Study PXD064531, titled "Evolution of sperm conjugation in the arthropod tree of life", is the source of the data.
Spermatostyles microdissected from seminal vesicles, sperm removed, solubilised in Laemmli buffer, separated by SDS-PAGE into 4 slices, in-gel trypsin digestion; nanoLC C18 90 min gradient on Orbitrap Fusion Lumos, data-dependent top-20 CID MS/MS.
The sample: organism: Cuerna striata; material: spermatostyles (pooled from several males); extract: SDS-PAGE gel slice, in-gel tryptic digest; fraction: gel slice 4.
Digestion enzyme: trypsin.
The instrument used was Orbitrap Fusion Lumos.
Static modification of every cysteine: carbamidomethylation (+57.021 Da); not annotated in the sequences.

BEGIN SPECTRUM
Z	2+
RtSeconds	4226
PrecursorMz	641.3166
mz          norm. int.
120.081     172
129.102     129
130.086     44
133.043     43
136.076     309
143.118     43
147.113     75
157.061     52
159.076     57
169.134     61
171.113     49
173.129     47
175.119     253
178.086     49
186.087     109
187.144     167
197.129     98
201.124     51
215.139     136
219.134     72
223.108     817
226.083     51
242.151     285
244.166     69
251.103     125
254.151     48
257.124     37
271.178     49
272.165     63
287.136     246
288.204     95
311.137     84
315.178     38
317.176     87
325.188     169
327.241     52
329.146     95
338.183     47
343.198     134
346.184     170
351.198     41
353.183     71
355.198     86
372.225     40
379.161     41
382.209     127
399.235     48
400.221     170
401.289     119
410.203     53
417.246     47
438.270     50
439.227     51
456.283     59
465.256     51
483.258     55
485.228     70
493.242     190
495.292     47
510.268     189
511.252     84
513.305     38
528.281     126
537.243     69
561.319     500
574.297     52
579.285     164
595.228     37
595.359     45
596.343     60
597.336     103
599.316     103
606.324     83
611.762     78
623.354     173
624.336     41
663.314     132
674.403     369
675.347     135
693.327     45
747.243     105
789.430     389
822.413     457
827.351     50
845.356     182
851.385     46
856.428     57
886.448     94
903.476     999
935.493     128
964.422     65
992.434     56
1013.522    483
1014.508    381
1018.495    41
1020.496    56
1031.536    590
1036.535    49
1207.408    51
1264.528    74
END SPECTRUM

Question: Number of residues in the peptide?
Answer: Its length is 10 residues.

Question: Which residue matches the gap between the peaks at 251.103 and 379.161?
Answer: The difference is 128.058, which corresponds to glutamine (Q), residue mass 128.059.

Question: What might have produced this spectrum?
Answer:
#1 SYQNDICLLR (99%)

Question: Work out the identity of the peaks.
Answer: 175.119 y1+, 288.204 y2+, 401.289 y3+, 561.319 y4+, 674.403 y5+, 789.430 y6+, 903.476 y7+, 1031.536 y8+, 251.103 b2+, 379.161 b3+, 271.178 y2-NH3+, 886.448 y7-NH3+, 1013.522 y8-H2O+, 1014.508 y8-NH3+, 223.108 a2+, 133.043 imm C(cam), 136.076 imm Y
Further peaks fit a co-eluting peptide: SGTTIFTIDGNR, charge 2, m/z 641.33; its peaks: 346.184 y3+, 574.297 y5+, 675.347 y6+, 822.413 y7+, 935.493 y8+